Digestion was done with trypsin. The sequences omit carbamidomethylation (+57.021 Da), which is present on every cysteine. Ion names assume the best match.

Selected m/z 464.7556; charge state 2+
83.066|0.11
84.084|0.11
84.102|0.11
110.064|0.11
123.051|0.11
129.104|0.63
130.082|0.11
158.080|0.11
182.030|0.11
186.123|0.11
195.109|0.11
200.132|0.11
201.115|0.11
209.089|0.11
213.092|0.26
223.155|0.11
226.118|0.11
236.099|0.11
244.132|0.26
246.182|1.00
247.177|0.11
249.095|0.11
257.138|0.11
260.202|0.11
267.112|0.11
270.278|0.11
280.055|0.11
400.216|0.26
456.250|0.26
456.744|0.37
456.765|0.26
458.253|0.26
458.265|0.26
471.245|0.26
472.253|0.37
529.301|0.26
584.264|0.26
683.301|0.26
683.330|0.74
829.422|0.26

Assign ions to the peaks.
246.182 → y2+ +VK
458.265 → y4+ +PD
529.301 → y5+ +A
829.422 → y8+ +GDK
400.216 → b4+
471.245 → b5+ +A
683.330 → b7+ +PD
130.082 → y1-NH3+
129.104 → a2+
244.132 → a3+
456.250 → p-NH3++

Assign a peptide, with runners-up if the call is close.
VGDKAPDVK, 0.98

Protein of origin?
Thiol peroxidase (tpx, O25151, Helicobacter pylori), residues 20 to 28.